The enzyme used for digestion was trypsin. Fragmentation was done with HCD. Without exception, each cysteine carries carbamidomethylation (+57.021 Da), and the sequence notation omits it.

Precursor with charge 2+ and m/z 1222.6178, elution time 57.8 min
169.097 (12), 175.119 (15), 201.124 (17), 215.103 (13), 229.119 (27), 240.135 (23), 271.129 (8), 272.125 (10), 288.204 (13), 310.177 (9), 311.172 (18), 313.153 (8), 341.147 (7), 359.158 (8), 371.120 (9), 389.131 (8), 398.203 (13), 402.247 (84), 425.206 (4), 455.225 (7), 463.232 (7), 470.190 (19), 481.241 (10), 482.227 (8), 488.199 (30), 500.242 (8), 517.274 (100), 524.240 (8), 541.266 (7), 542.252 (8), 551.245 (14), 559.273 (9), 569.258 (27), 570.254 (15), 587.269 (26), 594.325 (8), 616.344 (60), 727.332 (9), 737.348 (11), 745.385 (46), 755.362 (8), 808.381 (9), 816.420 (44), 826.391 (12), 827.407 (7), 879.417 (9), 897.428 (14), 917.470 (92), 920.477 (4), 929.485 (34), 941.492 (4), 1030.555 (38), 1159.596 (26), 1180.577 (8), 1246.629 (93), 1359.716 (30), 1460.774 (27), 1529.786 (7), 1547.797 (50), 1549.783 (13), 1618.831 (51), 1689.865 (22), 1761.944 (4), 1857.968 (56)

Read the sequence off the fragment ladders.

From precursor m/z 1222.6178 and charge 2+, the neutral mass comes to 2443.221 Da.

y series read C-terminus first; origin at water plus a proton (19.018):
y1 175.119: +156.101 = R
y2 288.204: +113.085 = L/I
y3 402.247: +114.043 = N
y4 517.274: +115.027 = maybe D
y5 616.344: +99.070 = V
y6 745.385: +129.041 = E
y7 816.420: +71.035 = A
y8 917.470: +101.050 = T
y9 1030.555: +113.085 = L/I
y10 1159.596: +129.041 = E
y11 1246.629: +87.033 = S
y12 1359.716: +113.087 = L/I
y13 1460.774: +101.058 = T
y14 1547.797: +87.023 = S
y15 1618.831: +71.034 = A
y16 1689.865: +71.034 = A
y18 1857.968: +168.103 = a gap that may be A + P (this step gives no order)
How far from the last y ion to MH+? 586.26 = a gap, left open

In the b series, reading runs from the N-terminus and begins at a proton (1.007):
b2 229.119: +228.112 = a gap that may be D + L/I, or E + V, or M + P (this step gives no order)
b? 500.242: +271.123 = a gap that may be D + R (this step gives no order)
b? 587.269: +87.027 = S
b? 755.362: +168.093 = a gap that may be A + P (this step gives no order)
b? 826.391: +71.029 = A
b? 897.428: +71.037 = A

The steps fix <gap 228.112><gap 271.123>S<gap 168.093>AASTLSELTAEV<gap 115.027>NLR, where a mass stands for residues that they leave open. I and L are not distinguished.

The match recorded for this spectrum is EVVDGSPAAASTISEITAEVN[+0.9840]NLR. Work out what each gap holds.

The gap of 228.112 is EV, calculated 228.111.
The gap of 271.123 is VDG, calculated 271.117.
The gap of 168.093 is PA, calculated 168.090.
The gap of 115.027 is N[+0.9840], calculated 115.027.
Whole peptide: calculated 2443.208 Da, measured 2443.221.

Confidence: very likely
Assignments: 175.12 = y1, 288.20 = y2, 402.25 = y3, 517.27 = y4, 616.34 = y5, 745.39 = y6, 816.42 = y7, 917.47 = y8, 1030.56 = y9, 1159.60 = y10, 1246.63 = y11, 1359.72 = y12, 1460.77 = y13, 1547.80 = y14, 1618.83 = y15, 1689.87 = y16, 1857.97 = y18, 929.49 = y18(2+), 229.12 = b2, 500.24 = b5, 587.27 = b6, 755.36 = b8, 826.39 = b9, 897.43 = b10, 1529.79 = y14-H2O, 920.48 = y18-H2O(2+), 310.18 = b3-H2O, 425.21 = b4-H2O, 482.23 = b5-H2O, 569.26 = b6-H2O, 737.35 = b8-H2O, 808.38 = b9-H2O, 879.42 = b10-H2O, 1180.58 = b13-H2O, 201.12 = a2, 559.27 = a6, 169.10 = internal-PA, 215.10 = internal-VD, 240.14 = internal-PAA, 272.13 = internal-VDG, 311.17 = internal-PAAA, 313.15 = internal-GSPA, 359.16 = internal-VDGS, 398.20 = internal-PAAAS